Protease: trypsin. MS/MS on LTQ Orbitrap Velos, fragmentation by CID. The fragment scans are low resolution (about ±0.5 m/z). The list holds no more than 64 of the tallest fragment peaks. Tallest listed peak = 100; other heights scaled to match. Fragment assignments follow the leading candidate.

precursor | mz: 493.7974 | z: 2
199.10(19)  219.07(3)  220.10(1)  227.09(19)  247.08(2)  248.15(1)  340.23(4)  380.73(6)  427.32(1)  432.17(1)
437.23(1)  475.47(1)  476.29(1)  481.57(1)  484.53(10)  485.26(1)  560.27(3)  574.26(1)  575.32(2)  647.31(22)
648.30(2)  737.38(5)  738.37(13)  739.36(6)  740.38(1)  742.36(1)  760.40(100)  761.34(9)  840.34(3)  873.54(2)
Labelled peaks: y7 760.40, y6 647.31, b2 227.09, a2 199.10, precursor-H2O++ 484.53, y7 iso1 761.34, y7++ 380.73, b3 340.23, y5 560.27, b8 840.34, y6 iso1 648.30
Proposed sequence: LILSQDAVK
Assignment confidence: 0.99
Other candidates: none
Modified residues: none; Molecular formula: C44H79N11O14; Calculated monoisotopic mass: 985.5808 Da; Precursor mass error: -0.6 ppm; Matched intensity: 80%; Backbone bonds with an ion: 4 of 8; Order taken from the database: Q5-V8